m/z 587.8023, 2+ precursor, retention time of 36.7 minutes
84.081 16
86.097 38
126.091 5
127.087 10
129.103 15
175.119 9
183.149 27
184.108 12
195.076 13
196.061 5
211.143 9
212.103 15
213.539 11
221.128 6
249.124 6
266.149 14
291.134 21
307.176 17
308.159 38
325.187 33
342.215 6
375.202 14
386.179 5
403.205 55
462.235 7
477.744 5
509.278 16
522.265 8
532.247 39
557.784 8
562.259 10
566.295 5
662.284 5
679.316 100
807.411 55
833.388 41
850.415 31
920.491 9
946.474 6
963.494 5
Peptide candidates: {"NPIK(carb)FEGGNR": 0.90}
Modified residues: carbamylation on K4
Mass error: +0.8 ppm
Explained intensity: 68%
Cleavages seen: 6 of 9
Protein match: Protein disulfide-isomerase A4 (Pdia4, P08003)
Species: Mus musculus
Precursor neutral mass: 1173.590 Da
Peak annotations: 86.097 imm L/I | 175.119 y1 | 183.149 PI-CO internal | 184.108 a2 | 195.076 b2-NH3 | 211.143 PI internal | 212.103 b2 | 307.176 b3-H2O | 308.159 b3-NH3 | 325.187 b3 | 386.179 y4-NH3 | 403.205 y4 | 522.265 y9-NH3^2 | 532.247 y5 | 662.284 y6-NH3 | 679.316 y6 | 833.388 y7-NH3 | 850.415 y7 | 946.474 y8-NH3 | 963.494 y8

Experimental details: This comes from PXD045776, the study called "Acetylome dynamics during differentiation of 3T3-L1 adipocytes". Taxonomy: Mus musculus. Sample details: strain: 3T3-L1; material: differentiating adipocyte cells; extract: acetyl-lysine peptide immunoaffinity enrichment. The sample was digested using trypsin. The data come from Q Exactive HF.